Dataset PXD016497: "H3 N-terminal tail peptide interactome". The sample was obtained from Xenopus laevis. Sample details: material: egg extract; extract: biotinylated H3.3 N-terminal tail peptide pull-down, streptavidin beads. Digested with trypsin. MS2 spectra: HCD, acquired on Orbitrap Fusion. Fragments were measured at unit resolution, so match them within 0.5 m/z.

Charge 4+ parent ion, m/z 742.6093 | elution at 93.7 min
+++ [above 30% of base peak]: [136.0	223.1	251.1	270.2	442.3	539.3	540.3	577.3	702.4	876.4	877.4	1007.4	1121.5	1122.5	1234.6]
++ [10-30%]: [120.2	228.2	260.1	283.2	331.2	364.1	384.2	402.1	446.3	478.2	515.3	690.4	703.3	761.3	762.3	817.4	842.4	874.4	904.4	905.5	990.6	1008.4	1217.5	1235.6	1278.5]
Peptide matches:
  SGDAAIVEMIPGKPMCVESFSDYPPLGR isolated at M+1 (prob. 90%)
Mods: none
Formula: C130H204N32O41S3
Share of listed intensity explained: 51%
Cleavages seen: 11 of 27
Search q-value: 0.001
From protein: Elongation factor 1-alpha, oocyte form (eef1ao, P17507)
Protein positions: 396-423
Neutral mass: 2966.408 Da (M+1 peak)
Residues the ladder does not order: S1-D3, V7-M9, P11-F20, P25-R28
Assignments: 120.2 = F immonium | 136.0 = Y immonium | 260.1 = b3 | 270.2 = y5 2+ | 331.2 = b4 | 384.2 = b5-H2O | 402.1 = b5 | 442.3 = y4 | 515.3 = b6 | 539.3 = y5 | 540.3 = y5 iso1 | 702.4 = y6 | 703.3 = y6 iso1 | 817.4 = y7 | 874.4 = b9 | 904.4 = y8 | 905.5 = y8 iso1 | 990.6 = y18 2+ | 1121.5 = y10-NH3 | 1122.5 = y10-NH3 iso1 | 1217.5 = y22-H2O 2+